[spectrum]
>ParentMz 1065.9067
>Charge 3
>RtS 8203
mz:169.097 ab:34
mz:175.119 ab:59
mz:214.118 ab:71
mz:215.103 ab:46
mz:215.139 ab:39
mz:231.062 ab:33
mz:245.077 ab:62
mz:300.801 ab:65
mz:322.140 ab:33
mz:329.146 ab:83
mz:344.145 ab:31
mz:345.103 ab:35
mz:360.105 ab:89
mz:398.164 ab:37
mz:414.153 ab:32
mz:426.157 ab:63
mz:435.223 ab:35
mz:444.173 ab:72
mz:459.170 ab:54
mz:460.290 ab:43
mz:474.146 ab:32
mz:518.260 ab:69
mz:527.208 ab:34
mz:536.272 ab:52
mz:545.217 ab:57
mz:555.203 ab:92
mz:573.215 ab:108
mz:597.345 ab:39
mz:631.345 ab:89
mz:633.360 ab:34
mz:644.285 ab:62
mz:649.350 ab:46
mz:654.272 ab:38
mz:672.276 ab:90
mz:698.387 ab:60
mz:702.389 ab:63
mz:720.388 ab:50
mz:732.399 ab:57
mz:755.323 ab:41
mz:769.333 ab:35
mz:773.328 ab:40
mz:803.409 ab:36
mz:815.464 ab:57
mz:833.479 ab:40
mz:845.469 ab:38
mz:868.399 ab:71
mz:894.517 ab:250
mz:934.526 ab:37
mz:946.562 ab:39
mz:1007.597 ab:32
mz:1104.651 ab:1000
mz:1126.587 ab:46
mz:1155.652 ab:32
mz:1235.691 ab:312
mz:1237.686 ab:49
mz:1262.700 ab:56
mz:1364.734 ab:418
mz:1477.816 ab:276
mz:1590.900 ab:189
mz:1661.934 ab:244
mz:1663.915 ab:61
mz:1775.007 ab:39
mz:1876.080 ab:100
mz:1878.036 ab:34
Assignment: GGVDDEVTLSAYITIALLEMPLPVTHSVVR, almost certain, 99%
Mods: none
Mass error: +2.7 ppm
Cleavages seen: 21 of 29
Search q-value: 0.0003
Precursor neutral mass: 3194.698 Da
Stretches of unproven order: G1-V3, S10-I13, P23-V24, S27-V29
Peak labels:
m/z 1104.651: y10
m/z 1364.734: y12
m/z 1235.691: y11
m/z 1477.816: y13
m/z 894.517: y8
m/z 1661.934: y15
m/z 1590.900: y14
m/z 573.215: b6
m/z 1876.080: y17
m/z 555.203: b6-18
m/z 672.276: b7
m/z 360.105: DDE internal
m/z 329.146: b4
m/z 444.173: b5
m/z 868.399: b9-18
m/z 214.118: b3
m/z 426.157: b5-18
m/z 245.077: DE internal
m/z 644.285: a7
m/z 698.387: y6
m/z 175.119: y1
m/z 545.217: a6
m/z 1262.700: y23(2+)
m/z 459.170: VDDE internal
m/z 215.103: VD internal
m/z 460.290: y4
m/z 755.323: b8-18
m/z 773.328: b8
m/z 215.139: TL internal
m/z 1775.007: y16
m/z 597.345: y5
m/z 654.272: b7-18
m/z 435.223: LSAY internal
m/z 322.140: SAY internal
m/z 231.062: DD internal
m/z 1007.597: y9
m/z 1155.652: y21(2+)
m/z 344.145: DEV internal

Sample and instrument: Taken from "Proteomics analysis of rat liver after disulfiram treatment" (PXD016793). The biological source of the sample is Rattus norvegicus. Recorded for this sample: strain: Sprague-Dawley; material: liver; treatment: none (standard diet alone); dose: 0 mg/kg body weight; medium: standard diet; time: 12 weeks. Protease for the digest: trypsin. Acquisition details: instrument Q Exactive, fragmentation HCD.